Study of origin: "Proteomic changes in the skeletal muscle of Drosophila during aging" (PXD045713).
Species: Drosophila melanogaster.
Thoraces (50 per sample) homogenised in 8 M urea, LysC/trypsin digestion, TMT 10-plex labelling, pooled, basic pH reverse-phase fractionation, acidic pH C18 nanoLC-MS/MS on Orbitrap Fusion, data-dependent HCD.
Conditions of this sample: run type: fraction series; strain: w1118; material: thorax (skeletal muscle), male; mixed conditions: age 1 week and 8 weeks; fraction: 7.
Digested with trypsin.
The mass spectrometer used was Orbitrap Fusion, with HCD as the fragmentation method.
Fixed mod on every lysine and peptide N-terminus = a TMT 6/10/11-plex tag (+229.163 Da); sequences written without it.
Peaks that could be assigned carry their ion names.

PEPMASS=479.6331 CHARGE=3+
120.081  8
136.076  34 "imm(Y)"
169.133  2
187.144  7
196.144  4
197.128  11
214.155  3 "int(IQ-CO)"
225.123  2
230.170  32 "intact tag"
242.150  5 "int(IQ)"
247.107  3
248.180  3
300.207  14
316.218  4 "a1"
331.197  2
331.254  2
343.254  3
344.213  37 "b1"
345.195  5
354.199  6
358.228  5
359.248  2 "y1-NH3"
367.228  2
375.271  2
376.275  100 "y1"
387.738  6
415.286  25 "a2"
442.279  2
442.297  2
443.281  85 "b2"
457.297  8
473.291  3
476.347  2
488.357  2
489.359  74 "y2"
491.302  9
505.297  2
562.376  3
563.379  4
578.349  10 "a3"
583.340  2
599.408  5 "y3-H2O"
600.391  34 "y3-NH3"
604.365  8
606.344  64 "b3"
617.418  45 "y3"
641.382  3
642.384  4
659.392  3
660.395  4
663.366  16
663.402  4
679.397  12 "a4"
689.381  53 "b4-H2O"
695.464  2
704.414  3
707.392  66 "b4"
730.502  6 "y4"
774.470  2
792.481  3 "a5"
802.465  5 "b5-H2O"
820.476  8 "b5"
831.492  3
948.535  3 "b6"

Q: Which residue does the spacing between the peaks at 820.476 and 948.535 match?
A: The gap comes to 128.059. The residue that fits is glutamine (Q), residue mass 128.059.

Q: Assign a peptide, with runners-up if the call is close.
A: NVYTIQLK
Confidence: firm, 99%

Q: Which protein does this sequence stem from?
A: RH02355p (CG31037, Q6NNE1), residues 744 to 751; it is shared, with other genes numbering 1.

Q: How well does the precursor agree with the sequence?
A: Compared with the calculated m/z (479.6341), the error amounts to -2.1 ppm.

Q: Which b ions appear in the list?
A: b1, b2, b3, b4, b5 and b6.